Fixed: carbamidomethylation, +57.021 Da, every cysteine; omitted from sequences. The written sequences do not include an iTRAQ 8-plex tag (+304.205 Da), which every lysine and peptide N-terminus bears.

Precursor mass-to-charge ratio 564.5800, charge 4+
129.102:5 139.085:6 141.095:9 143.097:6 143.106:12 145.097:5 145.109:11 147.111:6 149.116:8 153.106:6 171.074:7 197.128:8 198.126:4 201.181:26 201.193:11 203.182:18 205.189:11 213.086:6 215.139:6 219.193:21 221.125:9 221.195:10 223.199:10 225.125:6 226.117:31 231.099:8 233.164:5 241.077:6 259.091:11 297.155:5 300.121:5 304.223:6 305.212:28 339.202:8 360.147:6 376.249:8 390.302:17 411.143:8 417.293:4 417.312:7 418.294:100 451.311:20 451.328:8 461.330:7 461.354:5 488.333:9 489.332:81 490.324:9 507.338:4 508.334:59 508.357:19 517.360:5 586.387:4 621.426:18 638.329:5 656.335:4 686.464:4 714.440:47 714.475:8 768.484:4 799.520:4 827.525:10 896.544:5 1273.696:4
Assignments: 197.128 = internal LT-18, 215.139 = internal LT, 226.117 = internal PQ, 259.091 = internal EE, 297.155 = internal APQ, 305.212 = intact tag, 339.202 = internal PQL, 390.302 = a1, 418.294 = b1, 451.311 = y1, 461.330 = a2, 489.332 = b2, 490.324 = y2-18, 508.334 = y2, 586.387 = b3, 621.426 = y3, 714.440 = b4, 768.484 = y4, 827.525 = b5, 896.544 = b6-18, 1273.696 = b9
First choice: IAPQLSTEELTFLGK
Confidence: high
Next best: none
Modifications: only the fixed ones
Error: -5.5 ppm
Explained intensity: 58%
Bond coverage: 10 of 14
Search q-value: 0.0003
Observed mass: 2254.291 Da
Residues whose order the peaks leave open: S6-E9, L10-T11

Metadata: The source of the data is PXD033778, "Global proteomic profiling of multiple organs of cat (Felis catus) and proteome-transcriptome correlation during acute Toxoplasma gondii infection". The sample was prepared from Felis catus. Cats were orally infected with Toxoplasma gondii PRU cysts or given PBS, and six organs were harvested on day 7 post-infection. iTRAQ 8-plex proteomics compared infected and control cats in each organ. Sample details: time: 7 days post-infection. Proteolytic enzyme: trypsin. Run on TripleTOF 5600.